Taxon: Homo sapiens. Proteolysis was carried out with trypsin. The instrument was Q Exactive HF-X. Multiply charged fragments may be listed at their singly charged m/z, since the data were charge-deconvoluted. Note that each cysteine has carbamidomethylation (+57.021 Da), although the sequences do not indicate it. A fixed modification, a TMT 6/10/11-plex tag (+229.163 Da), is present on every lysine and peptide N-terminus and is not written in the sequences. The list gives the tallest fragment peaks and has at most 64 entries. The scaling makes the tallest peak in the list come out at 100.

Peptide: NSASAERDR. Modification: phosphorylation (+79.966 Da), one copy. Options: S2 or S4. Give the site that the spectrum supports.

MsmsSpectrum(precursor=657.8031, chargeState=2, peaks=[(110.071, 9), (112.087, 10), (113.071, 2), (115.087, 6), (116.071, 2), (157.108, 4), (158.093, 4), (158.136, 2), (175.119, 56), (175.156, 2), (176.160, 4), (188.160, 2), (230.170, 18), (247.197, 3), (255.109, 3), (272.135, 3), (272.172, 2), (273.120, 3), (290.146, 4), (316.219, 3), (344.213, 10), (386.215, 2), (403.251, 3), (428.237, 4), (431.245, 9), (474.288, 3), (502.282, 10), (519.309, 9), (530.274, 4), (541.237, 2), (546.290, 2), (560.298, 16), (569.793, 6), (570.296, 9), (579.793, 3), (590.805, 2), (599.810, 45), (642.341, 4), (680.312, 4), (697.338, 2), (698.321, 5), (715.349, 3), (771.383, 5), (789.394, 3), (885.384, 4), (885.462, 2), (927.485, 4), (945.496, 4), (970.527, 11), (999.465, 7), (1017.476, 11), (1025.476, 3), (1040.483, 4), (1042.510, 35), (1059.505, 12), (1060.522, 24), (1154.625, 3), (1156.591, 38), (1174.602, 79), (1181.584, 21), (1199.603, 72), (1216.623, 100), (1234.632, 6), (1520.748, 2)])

Agreement with b2+ at 431.245 and b3+ at 502.282 is found for S4 but not for S2. The site of modification is S4; the peptide is NSAS[+79.9663]AERDR.

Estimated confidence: firm, 99%
Annotated peaks: 175.119 is y1+, 290.146 is y2+, 344.213 is b1+, 431.245 is b2+, 502.282 is b3+, 157.108 is y1-H2O+, 158.093 is y1-NH3+, 272.135 is y2-H2O+, 273.120 is y2-NH3+, 428.237 is y3-H2O+, 715.349 is y6-H3PO4+, 642.341 is b5-H3PO4+, 771.383 is b6-H3PO4+, 927.485 is b7-H3PO4+, 1042.510 is b8-H3PO4+, 316.219 is a1+, 403.251 is a2+, 474.288 is a3+, 112.087 is immonium R-NH3, 230.170 is intact tag